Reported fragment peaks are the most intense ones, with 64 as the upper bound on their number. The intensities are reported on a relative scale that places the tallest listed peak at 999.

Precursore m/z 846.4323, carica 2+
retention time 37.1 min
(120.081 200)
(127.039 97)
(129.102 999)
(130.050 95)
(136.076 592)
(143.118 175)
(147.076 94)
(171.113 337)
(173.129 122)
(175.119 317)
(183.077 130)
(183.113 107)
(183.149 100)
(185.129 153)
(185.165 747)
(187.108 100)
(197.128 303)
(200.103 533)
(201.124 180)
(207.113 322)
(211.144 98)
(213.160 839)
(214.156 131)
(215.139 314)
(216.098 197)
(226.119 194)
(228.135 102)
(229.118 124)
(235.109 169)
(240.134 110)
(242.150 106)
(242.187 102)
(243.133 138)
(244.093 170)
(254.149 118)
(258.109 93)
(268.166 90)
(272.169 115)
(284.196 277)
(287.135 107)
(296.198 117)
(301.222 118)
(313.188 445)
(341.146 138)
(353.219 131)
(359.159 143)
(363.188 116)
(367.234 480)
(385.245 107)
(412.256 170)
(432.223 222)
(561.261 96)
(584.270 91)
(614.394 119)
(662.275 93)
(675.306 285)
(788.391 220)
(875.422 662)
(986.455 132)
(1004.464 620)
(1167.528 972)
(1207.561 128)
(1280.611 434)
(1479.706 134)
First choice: VLAQLYESINEQER (confident)
Modified residues: none
Elemental formula: C73H118N20O26
Calculated monoisotopic mass: 1690.8526 Da
Error: -1.5 ppm
Bond coverage: 11 of 13
Observed mass: 1690.850 Da
Marked peaks: 175.119 = y1 +R; 432.223 = y3 +QE; 561.261 = y4 +E; 675.306 = y5 +N; 788.391 = y6 +I; 875.422 = y7 +S; 1004.464 = y8 +E; 1167.528 = y9 +Y; 584.270 = y9²⁺; 1280.611 = y10 +L; 1479.706 = y12 +AQ; 213.160 = b2 +VL; 284.196 = b3 +A; 412.256 = b4 +Q; 287.135 = y2-NH3; 986.455 = y8-H2O; 185.165 = a2; 173.129 = SI-CO internal; 183.113 = SI-H2O internal; 185.129 = LA internal; 200.103 = AQ internal; 201.124 = SI internal; 214.156 = QL-CO internal; 216.098 = NE-CO internal; 228.135 = IN internal; 242.150 = QL internal; 244.093 = NE internal; 258.109 = EQ internal; 313.188 = LAQ internal; 136.076 = immonium Y

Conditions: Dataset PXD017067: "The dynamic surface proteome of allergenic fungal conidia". Experimental condition: organism: Alternaria alternata; material: resting conidia. Digestion: trypsin. Tandem mass spectra were obtained on Q Exactive.